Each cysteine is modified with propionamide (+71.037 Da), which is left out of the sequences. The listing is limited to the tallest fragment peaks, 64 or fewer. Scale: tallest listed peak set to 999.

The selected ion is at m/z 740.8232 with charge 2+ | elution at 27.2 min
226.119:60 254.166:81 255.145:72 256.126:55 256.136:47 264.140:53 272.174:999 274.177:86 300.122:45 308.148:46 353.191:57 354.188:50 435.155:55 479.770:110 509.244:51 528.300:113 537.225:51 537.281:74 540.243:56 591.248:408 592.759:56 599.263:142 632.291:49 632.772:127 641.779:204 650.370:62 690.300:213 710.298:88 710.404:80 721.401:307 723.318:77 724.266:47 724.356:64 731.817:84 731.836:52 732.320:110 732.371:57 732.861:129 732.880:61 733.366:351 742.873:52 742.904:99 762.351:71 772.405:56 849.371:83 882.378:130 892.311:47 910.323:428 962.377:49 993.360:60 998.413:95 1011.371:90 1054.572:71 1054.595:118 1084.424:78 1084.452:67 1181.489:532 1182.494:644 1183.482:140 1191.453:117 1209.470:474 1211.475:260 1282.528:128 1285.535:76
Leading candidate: TPTPSDSYCADPR (prob. 99%)
Mods: only the fixed ones; Molecular formula: C61H93N17O24S; Calculated mass: 1479.6300 Da; Precursor error: +1.2 ppm; Intensity explained: 52%; Taxon: Homo sapiens; Residues whose order the peaks leave open: S5-D6, S7-Y8, C9-D11, P12-R13
Assignments:
272.17  y2 +PR
632.29  y5 +CAD
882.38  y7 +SY
1084.42  y9 +SD
1181.49  y10 +P
591.25  y10++
1282.53  y11 +T
641.78  y11++
690.30  y12++ +P
599.26  b6
849.37  b8 +SY
1209.47  b11 +CAD
255.15  y2-NH3
632.77  y11-H2O++
1191.45  b11-H2O
731.82  parent-H2O++
732.32  parent-NH3++
724.27  PSDSYC internal
1182.49  y10 isotope

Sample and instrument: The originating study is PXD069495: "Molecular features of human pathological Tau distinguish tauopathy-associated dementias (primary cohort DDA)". Biological source: Homo sapiens. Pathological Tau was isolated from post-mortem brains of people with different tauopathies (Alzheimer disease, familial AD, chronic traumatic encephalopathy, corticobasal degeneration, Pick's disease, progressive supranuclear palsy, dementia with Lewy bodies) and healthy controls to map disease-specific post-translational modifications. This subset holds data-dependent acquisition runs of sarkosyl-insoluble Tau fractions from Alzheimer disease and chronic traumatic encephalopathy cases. Recorded for this sample: material: cerebral cortex; clinical group: chronic traumatic encephalopathy; extract: sarkosyl-insoluble fraction. Proteolysis: trypsin. These spectra were measured on timsTOF Pro.